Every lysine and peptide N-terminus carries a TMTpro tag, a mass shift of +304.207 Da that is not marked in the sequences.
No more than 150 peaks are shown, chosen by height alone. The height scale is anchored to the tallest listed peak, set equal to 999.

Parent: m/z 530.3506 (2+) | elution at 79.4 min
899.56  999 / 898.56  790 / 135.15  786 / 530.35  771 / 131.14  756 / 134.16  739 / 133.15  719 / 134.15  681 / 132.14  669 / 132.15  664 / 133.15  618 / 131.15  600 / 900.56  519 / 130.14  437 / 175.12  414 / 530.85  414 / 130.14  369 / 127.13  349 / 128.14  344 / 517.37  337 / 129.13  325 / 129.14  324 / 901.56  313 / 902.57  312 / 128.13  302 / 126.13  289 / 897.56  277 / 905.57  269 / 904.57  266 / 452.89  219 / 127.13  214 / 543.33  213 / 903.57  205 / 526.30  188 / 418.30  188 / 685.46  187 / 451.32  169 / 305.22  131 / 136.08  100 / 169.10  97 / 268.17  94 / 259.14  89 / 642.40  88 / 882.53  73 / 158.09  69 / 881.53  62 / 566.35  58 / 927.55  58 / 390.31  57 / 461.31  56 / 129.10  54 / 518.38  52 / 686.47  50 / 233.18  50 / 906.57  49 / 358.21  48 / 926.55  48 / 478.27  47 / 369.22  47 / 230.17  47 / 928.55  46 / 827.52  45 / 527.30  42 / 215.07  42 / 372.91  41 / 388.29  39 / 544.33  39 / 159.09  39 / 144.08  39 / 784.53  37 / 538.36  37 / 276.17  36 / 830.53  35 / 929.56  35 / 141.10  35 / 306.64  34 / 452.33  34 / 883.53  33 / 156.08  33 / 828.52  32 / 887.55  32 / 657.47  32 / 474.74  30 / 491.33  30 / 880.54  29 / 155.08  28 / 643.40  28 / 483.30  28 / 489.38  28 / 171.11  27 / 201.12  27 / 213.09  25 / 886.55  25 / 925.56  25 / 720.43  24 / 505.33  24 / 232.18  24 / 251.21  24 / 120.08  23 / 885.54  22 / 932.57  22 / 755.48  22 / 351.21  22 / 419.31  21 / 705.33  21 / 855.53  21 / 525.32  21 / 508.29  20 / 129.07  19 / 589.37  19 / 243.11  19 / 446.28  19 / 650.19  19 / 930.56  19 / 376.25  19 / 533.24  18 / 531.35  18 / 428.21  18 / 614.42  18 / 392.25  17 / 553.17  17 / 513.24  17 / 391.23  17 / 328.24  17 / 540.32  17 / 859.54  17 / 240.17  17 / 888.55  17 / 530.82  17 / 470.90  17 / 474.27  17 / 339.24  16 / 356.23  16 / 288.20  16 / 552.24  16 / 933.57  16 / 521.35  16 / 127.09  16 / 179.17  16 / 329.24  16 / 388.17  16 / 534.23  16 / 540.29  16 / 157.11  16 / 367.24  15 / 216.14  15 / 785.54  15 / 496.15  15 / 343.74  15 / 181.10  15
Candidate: LVPAVTR (confident, 99%)
PTMs: only the fixed ones | Mass error: +8.8 ppm | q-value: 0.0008 | Source protein: Erbin (Erbin, Q80TH2) | Species: Mus musculus | Observed mass: 1058.687 Da
Fragment matches: 175.12 -> y(1), 276.17 -> y(2), 446.28 -> y(4), 543.33 -> y(5), 642.40 -> y(6), 418.30 -> b(1), 517.37 -> b(2), 614.42 -> b(3), 685.46 -> b(4), 784.53 -> b(5), 157.11 -> y(1)-H2O, 158.09 -> y(1)-NH3, 259.14 -> y(2)-NH3, 358.21 -> y(3)-NH3, 525.32 -> y(5)-H2O, 526.30 -> y(5)-NH3, 390.31 -> a(1), 489.38 -> a(2), 657.47 -> a(4), 521.35 -> parent-H2O++, 530.35 -> parent++, 268.17 -> internal-VPA, 367.24 -> internal-VPAV, 369.22 -> internal-PAVT, 305.22 -> whole tag, 126.13 -> tag reporter, 127.13 -> tag reporter, 127.13 -> tag reporter, 128.13 -> tag reporter, 128.14 -> tag reporter, 129.13 -> tag reporter, 129.14 -> tag reporter, 130.14 -> tag reporter, 130.14 -> tag reporter, 131.14 -> tag reporter, 131.15 -> tag reporter, 132.14 -> tag reporter, 132.15 -> tag reporter, 133.15 -> tag reporter, 133.15 -> tag reporter, 134.15 -> tag reporter, 134.16 -> tag reporter, 135.15 -> tag reporter, 419.31 -> b(1) iso1, 518.38 -> b(2) iso1, 527.30 -> y(5)-NH3 iso1, 530.85 -> parent++ iso1, 531.35 -> parent++ iso2, 544.33 -> y(5) iso1, 643.40 -> y(6) iso1, 686.47 -> b(4) iso1, 785.54 -> b(5) iso1

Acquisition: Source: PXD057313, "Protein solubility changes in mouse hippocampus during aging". The biological material was derived from Mus musculus. The study examines how protein solubility changes in the mouse hippocampus during aging, profiling soluble and insoluble protein fractions. Samples from different ages and fractions were labelled with 18-plex TMT, pooled, and fractionated by basic pH reverse phase chromatography, so each run holds all conditions. The sample: run type: fraction series; material: hippocampus; fraction: 9. Digestion of the proteins employed trypsin. Peptides were fragmented with HCD and the spectra were recorded on Orbitrap Exploris 480.